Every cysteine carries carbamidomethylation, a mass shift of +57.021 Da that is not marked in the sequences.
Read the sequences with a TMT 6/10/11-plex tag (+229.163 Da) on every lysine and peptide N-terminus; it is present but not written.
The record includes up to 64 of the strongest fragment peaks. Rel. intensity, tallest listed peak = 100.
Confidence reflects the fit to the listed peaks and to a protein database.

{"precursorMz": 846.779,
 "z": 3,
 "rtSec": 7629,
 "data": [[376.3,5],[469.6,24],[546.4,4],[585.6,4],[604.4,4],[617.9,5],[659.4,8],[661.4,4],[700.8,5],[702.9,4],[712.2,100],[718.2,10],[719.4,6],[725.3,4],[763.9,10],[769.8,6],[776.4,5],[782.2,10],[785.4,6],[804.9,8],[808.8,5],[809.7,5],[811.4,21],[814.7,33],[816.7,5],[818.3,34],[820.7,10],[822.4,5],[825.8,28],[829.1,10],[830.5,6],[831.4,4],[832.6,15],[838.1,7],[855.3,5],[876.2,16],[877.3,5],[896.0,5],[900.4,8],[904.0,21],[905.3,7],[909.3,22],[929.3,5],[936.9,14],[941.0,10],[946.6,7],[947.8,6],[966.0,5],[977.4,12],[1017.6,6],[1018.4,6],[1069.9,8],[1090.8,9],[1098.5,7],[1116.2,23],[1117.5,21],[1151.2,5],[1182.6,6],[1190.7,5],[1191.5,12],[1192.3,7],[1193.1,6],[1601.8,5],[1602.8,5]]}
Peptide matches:
- ETGSGGWPN(deam)GLTVDYLEKR [95%]
Share of listed intensity explained: 31%
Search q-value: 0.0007
Peak labels:
y10 2+ 712.2
b6 718.2
y12 2+ 818.3
a7 876.2
b7 904.0
y18 2+ 1090.8
b9 1116.2
b18 2+ 1182.6

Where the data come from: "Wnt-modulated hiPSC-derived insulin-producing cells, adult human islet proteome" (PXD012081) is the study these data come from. The specimen is from Homo sapiens. Conditions of this sample: run type: fraction series; material: hiPSC-derived pancreatic endocrine cells and adult pancreatic islets (mixed in TMT pool); extract: basic pH reversed-phase peptide fraction. Enzymatic digestion was performed using trypsin. Note that the data were acquired on Orbitrap Fusion with CID fragmentation. Fragment tolerance: 0.5 m/z.